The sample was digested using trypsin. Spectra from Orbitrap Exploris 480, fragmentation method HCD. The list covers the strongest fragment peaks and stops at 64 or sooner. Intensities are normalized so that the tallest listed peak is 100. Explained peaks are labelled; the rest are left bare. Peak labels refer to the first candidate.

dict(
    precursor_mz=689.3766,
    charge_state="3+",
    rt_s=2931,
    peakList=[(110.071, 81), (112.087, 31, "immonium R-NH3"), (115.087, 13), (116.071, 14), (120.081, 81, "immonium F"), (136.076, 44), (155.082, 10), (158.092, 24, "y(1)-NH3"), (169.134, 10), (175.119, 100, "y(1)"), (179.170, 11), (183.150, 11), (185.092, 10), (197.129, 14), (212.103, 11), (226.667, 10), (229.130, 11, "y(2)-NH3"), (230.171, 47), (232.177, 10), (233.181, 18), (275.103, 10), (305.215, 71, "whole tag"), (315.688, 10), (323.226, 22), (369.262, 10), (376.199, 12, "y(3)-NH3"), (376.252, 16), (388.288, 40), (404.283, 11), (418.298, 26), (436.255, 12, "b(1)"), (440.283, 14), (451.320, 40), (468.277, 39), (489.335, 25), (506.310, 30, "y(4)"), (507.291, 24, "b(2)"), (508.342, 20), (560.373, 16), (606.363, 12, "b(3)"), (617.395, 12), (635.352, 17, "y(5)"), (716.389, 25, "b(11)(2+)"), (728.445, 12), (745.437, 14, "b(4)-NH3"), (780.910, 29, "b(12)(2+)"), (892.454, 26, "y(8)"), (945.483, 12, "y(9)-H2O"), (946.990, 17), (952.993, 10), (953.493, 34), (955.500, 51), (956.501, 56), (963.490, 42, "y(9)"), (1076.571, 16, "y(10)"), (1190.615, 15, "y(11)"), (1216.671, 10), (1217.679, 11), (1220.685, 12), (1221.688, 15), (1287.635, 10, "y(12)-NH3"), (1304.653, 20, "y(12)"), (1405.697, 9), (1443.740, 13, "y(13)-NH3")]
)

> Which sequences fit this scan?
(+304.21)-MAVRNNLAGAEELFAR
Probability correct: 0.99

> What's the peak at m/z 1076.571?
m/z 1076.571: y(10), the last 10 residues (LAGAEELFAR), charge 1+.